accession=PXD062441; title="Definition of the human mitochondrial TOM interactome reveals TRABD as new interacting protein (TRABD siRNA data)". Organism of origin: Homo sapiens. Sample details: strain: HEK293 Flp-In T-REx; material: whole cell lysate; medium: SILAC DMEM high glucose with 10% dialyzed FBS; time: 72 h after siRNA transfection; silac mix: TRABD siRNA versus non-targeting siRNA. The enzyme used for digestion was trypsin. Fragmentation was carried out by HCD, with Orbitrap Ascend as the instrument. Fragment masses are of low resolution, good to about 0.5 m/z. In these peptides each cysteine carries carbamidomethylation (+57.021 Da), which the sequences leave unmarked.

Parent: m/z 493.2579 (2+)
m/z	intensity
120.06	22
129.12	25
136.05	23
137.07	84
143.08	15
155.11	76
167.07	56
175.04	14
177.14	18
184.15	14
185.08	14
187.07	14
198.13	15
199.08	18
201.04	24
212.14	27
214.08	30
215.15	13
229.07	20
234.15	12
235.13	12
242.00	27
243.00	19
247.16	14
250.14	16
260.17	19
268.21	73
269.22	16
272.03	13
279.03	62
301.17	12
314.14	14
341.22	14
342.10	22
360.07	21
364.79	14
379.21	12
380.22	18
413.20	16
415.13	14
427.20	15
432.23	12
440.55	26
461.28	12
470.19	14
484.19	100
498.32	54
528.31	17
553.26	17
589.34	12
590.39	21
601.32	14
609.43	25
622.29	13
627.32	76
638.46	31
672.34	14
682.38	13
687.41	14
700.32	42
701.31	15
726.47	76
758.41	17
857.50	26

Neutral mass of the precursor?
984.501 Da. Working: subtract the proton mass 1.00728 from the m/z, then multiply by 2.

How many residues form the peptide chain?
The peptide has 8 residues.

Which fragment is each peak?
y1 +K[+8.0142] at 155.11; y2 +L at 268.21; y4 +TE at 498.32; y5 +E at 627.32; y5^2 at 314.14; y6 +V at 726.47; y7 +M at 857.50; b2 +QM at 260.17; b5 +VET at 589.34; y1-H2O at 137.07; y3-H2O at 379.21; y3-NH3 at 380.22; b3-H2O at 341.22; b3-NH3 at 342.10; b4-H2O at 470.19; b6-H2O at 700.32; prec-H2O^2 at 484.19

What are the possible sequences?
QMVETELK[+8.0142]
Chance of being right: 99%

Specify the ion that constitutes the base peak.
The peak at m/z 484.19 belongs to prec-H2O^2, i.e. the whole peptide after loss of water.

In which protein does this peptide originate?
14-3-3 protein epsilon (YWHAE, P62258), residues 87 to 94.

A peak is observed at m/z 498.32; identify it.
At m/z 498.32: y4, corresponding to the last 4 residues (TELK), charge 1+.